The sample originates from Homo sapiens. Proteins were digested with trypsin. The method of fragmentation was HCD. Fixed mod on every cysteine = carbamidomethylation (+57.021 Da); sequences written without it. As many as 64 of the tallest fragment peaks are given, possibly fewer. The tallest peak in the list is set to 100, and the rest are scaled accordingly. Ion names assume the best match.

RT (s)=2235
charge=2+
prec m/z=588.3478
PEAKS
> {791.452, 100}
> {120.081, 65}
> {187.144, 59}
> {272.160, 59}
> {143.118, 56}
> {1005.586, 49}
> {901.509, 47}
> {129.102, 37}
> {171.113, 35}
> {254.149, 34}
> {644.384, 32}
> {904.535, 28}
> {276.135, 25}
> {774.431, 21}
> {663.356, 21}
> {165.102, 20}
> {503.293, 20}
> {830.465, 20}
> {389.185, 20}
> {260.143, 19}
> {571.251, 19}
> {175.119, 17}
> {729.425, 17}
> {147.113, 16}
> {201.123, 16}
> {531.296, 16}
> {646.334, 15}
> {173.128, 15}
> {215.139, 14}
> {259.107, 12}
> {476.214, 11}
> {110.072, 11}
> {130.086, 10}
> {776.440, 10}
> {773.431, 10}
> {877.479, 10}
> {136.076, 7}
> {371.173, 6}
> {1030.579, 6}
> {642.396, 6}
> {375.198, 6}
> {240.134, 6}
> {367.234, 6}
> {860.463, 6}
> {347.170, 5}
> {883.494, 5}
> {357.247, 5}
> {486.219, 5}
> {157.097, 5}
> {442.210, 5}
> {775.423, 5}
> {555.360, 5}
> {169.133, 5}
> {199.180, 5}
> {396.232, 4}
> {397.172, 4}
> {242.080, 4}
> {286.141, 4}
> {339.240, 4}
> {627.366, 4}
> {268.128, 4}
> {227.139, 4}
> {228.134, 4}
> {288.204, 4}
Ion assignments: imm(F) = 120.081, y1-H2O = 129.102, y1-NH3 = 130.086, a2 = 143.118, y1 = 147.113, b2 = 171.113, internal VT-CO = 173.128, internal TI-CO = 187.144, internal VT = 201.123, internal TI = 215.139, b3-H2O = 254.149, b3 = 272.160, b4-H2O = 367.234, y4 = 375.198, y7++ = 396.232, y9++ = 503.293, y5 = 531.296, y6-NH3 = 627.366, y6 = 644.384, y7-NH3 = 774.431, y7 = 791.452, y8 = 904.535, y9 = 1005.586
Putative IDs: {"AVTIFIRGGNK": "99%"}
Modified residues: none; Theoretical neutral mass: 1174.6822 Da; Precursor mass error: -1.0 ppm; Backbone bonds with an ion: 7 of 10; Protein: T-complex protein 1 subunit epsilon (CCT5, P48643); Residues: 382-392; Species: Homo sapiens; Neutral mass: 1174.681 Da